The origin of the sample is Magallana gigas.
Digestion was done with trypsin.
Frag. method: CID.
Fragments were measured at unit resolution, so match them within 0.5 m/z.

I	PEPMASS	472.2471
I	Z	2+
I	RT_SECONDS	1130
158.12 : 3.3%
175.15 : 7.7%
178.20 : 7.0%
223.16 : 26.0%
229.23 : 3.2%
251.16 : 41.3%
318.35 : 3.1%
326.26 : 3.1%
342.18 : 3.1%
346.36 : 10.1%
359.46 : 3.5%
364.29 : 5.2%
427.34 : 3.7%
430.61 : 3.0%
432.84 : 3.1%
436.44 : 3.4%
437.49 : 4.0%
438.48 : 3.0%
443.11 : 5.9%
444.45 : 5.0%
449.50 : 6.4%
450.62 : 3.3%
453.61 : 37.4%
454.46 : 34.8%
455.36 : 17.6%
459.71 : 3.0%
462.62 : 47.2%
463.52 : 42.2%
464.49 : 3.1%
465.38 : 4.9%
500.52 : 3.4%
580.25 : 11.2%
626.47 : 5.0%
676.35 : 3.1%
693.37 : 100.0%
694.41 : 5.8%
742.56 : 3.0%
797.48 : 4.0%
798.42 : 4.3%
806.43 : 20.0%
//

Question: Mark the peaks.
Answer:
318.35	y3 +GNK
580.25	y5 +MM
693.37	y6 +I
806.43	y7 +I
251.16	b2 +HI
364.29	b3 +I
626.47	b5 +MM
797.48	b7 +GN
676.35	y6-NH3
346.36	b3-H2O
223.16	a2
694.41	y6 isotope

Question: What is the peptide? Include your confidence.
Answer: HIIMMGNK
Estimated probability: 0.99
Close rivals: none in contention

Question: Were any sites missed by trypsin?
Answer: None were missed.

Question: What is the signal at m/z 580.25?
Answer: m/z 580.25: y5, the last 5 residues (MMGNK), charge 1+.